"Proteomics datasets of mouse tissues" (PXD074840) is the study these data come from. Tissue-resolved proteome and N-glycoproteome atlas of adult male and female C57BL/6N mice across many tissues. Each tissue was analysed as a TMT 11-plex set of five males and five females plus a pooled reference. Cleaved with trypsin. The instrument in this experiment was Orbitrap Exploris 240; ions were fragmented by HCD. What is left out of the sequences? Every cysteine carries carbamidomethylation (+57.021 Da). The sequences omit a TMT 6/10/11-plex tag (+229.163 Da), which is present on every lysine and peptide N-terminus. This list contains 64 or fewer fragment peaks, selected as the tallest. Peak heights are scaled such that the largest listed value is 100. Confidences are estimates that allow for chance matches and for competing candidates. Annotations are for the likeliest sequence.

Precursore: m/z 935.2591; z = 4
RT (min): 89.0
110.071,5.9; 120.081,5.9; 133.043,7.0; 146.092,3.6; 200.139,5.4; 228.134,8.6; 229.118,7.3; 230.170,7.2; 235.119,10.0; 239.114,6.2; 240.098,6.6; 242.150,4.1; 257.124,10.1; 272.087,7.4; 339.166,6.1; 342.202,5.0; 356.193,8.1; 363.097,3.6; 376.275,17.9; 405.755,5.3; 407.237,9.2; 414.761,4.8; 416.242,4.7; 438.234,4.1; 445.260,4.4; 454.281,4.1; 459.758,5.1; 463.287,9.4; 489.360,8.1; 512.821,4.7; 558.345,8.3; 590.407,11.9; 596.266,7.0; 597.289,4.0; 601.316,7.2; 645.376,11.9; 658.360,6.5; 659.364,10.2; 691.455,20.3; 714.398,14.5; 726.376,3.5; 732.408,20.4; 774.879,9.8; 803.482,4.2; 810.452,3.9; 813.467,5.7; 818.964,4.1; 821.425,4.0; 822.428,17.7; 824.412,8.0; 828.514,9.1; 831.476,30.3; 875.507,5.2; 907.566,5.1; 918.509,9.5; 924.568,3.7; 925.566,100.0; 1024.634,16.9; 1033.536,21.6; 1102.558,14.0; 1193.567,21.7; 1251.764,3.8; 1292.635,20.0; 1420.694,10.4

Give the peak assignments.
y1 376.275
y2 489.360
y3 590.407
y4 691.455
y5 828.514
y5++ 414.761
y6 925.566
y6++ 463.287
y7 1024.634
y7++ 512.821
y9 1251.764
y12++ 818.964
y13++ 875.507
b2 445.260
b3 558.345
b4 645.376
b5 732.408
b6 831.476
b7 918.509
b8 1033.536
b9 1193.567
b10 1292.635
b11 1420.694
y5-H2O++ 405.755
y6-H2O++ 454.281
y12-NH3++ 810.452
b5-H2O 714.398
b6-H2O 813.467
a6 803.482
internal-NL-CO 200.139
internal-NL 228.134
internal-VE 229.118
internal-PH 235.119
internal-HT 239.114
internal-LQ 242.150
internal-QQ 257.124
internal-VEL 342.202
internal-VQQ 356.193
internal-SDC 363.097
immonium H 110.071
immonium C(cam) 133.043
cleaved tag 230.170

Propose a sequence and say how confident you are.
1) TNLSSVSDCVQQVVELLQEQNIVPHTTIK (confidence 99%)

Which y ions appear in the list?
y1, y2, y3, y4, y5, y6, y7, y9, y12 and y13.

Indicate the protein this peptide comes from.
Bifunctional 3'-phosphoadenosine 5'-phosphosulfate synthase 2 (Papss2, O88428), residues 195 to 223; number of other genes with the same peptide: 1.

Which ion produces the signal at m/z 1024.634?
Identity of m/z 1024.634: y7 - the last 7 residues (VPHTTIK), charge 1+.

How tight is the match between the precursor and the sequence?
-0.1 ppm, based on a calculated m/z of 935.2592.